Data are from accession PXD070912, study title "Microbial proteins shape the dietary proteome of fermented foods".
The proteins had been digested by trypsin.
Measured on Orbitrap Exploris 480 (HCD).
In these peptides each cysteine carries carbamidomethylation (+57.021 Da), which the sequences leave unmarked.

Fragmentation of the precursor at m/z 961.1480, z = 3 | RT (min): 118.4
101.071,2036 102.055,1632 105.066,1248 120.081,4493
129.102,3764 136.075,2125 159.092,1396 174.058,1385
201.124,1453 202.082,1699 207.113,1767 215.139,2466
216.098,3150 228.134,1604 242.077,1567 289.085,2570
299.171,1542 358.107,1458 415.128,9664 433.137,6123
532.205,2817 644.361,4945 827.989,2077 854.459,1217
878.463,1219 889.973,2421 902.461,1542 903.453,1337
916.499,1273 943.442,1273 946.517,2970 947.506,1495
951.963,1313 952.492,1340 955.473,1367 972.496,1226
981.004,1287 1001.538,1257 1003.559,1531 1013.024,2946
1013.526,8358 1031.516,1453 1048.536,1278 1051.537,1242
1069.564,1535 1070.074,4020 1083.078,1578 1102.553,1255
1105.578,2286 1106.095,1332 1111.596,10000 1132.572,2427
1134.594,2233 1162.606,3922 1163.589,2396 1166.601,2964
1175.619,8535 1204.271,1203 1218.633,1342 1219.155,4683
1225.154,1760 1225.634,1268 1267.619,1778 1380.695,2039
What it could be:
  (+42.01)-MDSGVQGCILATLILHDEEIPVTAEK | 90%
Elemental formula: C124H205N31O43S2
Calculated mass: 2880.4249 Da
Matched intensity: 49%
Bond coverage: 12 of 25
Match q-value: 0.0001
Observed mass: 2880.422 Da
Annotation:
101.071,2036[imm Q] 102.055,1632[imm E] 105.066,1248[?] 120.081,4493[?]
129.102,3764[y1-H2O] 136.075,2125[?] 159.092,1396[?] 174.058,1385[b1]
201.124,1453[int VT] 202.082,1699[?] 207.113,1767[?] 215.139,2466[int TL]
216.098,3150[?] 228.134,1604[int VQ] 242.077,1567[?] 289.085,2570[b2]
299.171,1542[?] 358.107,1458[b3-H2O] 415.128,9664[b4-H2O] 433.137,6123[b4]
532.205,2817[b5] 644.361,4945[y6] 827.989,2077[?] 854.459,1217[y15(2+)]
878.463,1219[?] 889.973,2421[y16(2+)] 902.461,1542[?] 903.453,1337[?]
916.499,1273[?] 943.442,1273[?] 946.517,2970[y17(2+)] 947.506,1495[?]
951.963,1313[?] 952.492,1340[?] 955.473,1367[prec-NH3(3+)] 972.496,1226[?]
981.004,1287[?] 1001.538,1257[?] 1003.559,1531[?] 1013.024,2946[?]
1013.526,8358[?] 1031.516,1453[?] 1048.536,1278[?] 1051.537,1242[?]
1069.564,1535[?] 1070.074,4020[?] 1083.078,1578[y19(2+)] 1102.553,1255[?]
1105.578,2286[?] 1106.095,1332[?] 1111.596,10000[y20(2+)] 1132.572,2427[?]
1134.594,2233[?] 1162.606,3922[?] 1163.589,2396[?] 1166.601,2964[y21-H2O(2+)]
1175.619,8535[y21(2+)] 1204.271,1203[?] 1218.633,1342[?] 1219.155,4683[?]
1225.154,1760[y22(2+)] 1225.634,1268[?] 1267.619,1778[y11] 1380.695,2039[y12]